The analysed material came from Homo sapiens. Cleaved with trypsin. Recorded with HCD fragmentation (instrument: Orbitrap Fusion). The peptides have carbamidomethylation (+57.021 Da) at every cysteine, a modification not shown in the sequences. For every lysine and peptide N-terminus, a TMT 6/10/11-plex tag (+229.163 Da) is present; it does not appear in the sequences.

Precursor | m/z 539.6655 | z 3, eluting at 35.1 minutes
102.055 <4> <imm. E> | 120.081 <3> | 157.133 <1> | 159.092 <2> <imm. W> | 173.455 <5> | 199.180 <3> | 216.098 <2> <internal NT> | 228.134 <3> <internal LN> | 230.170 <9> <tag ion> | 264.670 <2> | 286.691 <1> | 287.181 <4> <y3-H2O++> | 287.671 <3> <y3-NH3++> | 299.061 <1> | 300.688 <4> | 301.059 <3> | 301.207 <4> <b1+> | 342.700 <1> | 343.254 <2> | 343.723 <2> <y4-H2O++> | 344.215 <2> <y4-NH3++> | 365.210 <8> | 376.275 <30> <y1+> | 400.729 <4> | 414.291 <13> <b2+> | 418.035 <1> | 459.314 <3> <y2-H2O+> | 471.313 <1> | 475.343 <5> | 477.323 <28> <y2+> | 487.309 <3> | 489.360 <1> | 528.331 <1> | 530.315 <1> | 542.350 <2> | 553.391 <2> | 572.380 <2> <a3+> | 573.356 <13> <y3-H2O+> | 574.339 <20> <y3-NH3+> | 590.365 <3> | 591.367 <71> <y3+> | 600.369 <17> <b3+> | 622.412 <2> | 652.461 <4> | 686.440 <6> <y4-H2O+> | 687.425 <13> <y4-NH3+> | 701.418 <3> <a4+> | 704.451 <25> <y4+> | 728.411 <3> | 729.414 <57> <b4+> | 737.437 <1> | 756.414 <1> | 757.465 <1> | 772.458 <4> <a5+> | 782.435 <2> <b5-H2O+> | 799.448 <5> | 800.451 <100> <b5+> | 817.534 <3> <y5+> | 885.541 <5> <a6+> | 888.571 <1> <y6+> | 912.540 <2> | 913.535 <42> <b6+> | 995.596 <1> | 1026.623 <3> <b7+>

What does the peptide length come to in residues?
The peptide has 10 residues.

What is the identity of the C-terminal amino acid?
Lysine, i.e. K.

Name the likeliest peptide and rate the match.
ALWEALLNTK (0.99)